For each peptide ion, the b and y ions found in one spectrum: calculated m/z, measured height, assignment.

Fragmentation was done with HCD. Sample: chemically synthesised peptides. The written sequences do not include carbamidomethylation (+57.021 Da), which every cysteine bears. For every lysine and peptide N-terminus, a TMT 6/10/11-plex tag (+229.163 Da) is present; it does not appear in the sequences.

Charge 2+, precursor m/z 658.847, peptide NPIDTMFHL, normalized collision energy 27
269.161	721	y2
344.213	111	b1
416.229	166	y3
593.300	999	b8(2+)
648.317	222	y5
669.377	333	b4
770.425	111	b5
901.465	278	b6
973.481	55	y8
1048.533	721	b7

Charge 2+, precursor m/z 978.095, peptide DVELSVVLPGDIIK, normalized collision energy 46
345.197	999	b1
376.276	450	y1
444.266	360	b2
489.360	180	y2
573.308	819	b3
602.444	140	y3
686.392	340	b4
717.471	20	y4
773.424	500	b5
871.545	120	y6
872.493	150	b6
971.561	70	b7
984.629	20	y7

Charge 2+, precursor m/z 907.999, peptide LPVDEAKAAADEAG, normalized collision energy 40
147.076	10	y2
343.254	999	b1
440.307	100	b2
539.375	70	b3
606.374	100	b7(2+)
641.892	70	b8(2+)
654.402	280	b4
677.411	50	b9(2+)
770.443	120	b11(2+)
783.445	90	b5
834.964	30	b12(2+)
854.482	60	b6
870.483	60	b13(2+)
961.515	70	y8
1032.552	70	y9
1161.595	50	y10
1276.622	30	y11
1472.743	80	y13

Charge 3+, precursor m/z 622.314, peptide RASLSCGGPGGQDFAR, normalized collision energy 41
175.119	719	y1
193.639	120	b1(2+)
246.156	150	y2
272.674	140	b3(2+)
329.216	40	b4(2+)
372.732	120	b5(2+)
386.271	90	b1
393.224	949	y3
424.206	230	y8(2+)
452.747	220	b6(2+)
457.308	30	b2
481.258	270	b7(2+)
508.251	180	y4
509.769	579	b8(2+)
544.340	80	b3
558.295	70	b9(2+)
586.806	220	b10(2+)
615.317	170	b11(2+)
636.310	110	y5
657.424	70	b4
679.346	120	b12(2+)
693.331	340	y6
736.859	360	b13(2+)
740.336	40	y15(2+)
744.457	100	b5
750.353	999	y7
810.393	20	b14(2+)
845.912	50	b15(2+)
847.406	500	y8
904.427	230	y9
961.449	420	y10
1018.530	240	b8
1121.479	80	y11
1208.511	80	y12
1229.626	30	b11
1408.627	20	y14
1479.665	30	y15

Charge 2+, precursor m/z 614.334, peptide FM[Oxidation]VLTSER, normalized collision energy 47
175.119	999	y1
304.162	160	y2
377.239	390	b1
391.194	200	y3
492.241	70	y4
524.274	110	b2
605.325	50	y5
623.342	50	b3
704.394	70	y6